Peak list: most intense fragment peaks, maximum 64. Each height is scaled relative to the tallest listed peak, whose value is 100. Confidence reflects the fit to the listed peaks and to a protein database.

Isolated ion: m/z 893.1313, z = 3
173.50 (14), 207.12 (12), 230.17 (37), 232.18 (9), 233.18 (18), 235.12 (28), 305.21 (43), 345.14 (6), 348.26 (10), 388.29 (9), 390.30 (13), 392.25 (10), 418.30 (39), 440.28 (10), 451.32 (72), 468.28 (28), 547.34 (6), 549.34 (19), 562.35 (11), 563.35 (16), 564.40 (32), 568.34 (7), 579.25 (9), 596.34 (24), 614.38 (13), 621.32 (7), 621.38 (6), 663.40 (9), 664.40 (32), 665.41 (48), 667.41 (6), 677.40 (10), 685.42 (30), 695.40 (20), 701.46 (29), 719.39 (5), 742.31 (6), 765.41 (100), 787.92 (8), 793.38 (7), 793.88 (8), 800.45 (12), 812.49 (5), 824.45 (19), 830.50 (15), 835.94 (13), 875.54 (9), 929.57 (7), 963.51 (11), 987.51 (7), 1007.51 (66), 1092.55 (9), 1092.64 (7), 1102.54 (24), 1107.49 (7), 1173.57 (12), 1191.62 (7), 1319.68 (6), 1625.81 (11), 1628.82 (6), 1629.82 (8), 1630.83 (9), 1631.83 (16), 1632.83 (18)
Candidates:
  [TMTpro]-IMQNTDPHSQEYVEHLK[TMTpro]	confident, 99%
Modified residues: a TMTpro tag on the N-terminus and a TMTpro tag on K17
Calculated mass: 2676.3827 Da
Error: -4.0 ppm
Explained intensity: 37%
Cleavages seen: 11 of 16
Residues whose order the peaks leave open: N4-D6, P7-H8, S9-E11
Fragment ions:
173.50 14 n/a
207.12 12 n/a
230.17 37 n/a
232.18 9 n/a
233.18 18 n/a
235.12 28 n/a
305.21 43 cleaved tag
345.14 6 internal-SQE
348.26 10 n/a
388.29 9 n/a
390.30 13 a1
392.25 10 n/a
418.30 39 b1
440.28 10 n/a
451.32 72 y1
468.28 28 n/a
547.34 6 n/a
549.34 19 b2
562.35 11 n/a
563.35 16 n/a
564.40 32 y2
568.34 7 n/a
579.25 9 internal-PHSQE
596.34 24 n/a
614.38 13 n/a
621.32 7 b8^2
621.38 6 n/a
663.40 9 n/a
664.40 32 n/a
665.41 48 n/a
667.41 6 n/a
677.40 10 b3
685.42 30 n/a
695.40 20 n/a
701.46 29 y3
719.39 5 n/a
742.31 6 internal-PHSQEY
765.41 100 n/a
787.92 8 n/a
793.38 7 b11^2
793.88 8 b11^2+i
800.45 12 n/a
812.49 5 y4-18
824.45 19 n/a
830.50 15 y4
835.94 13 y11^2
875.54 9 n/a
929.57 7 y5
963.51 11 n/a
987.51 7 n/a
1007.51 66 b6
1092.55 9 n/a
1092.64 7 y6
1102.54 24 n/a
1107.49 7 n/a
1173.57 12 n/a
1191.62 7 n/a
1319.68 6 n/a
1625.81 11 n/a
1628.82 6 n/a
1629.82 8 n/a
1630.83 9 n/a
1631.83 16 n/a
1632.83 18 n/a

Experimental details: Taxon: Rattus norvegicus. Experimental condition: material: whole brain. Enzyme used for proteolysis: trypsin. Spectra were acquired by HCD fragmentation; the instrument was Orbitrap Fusion.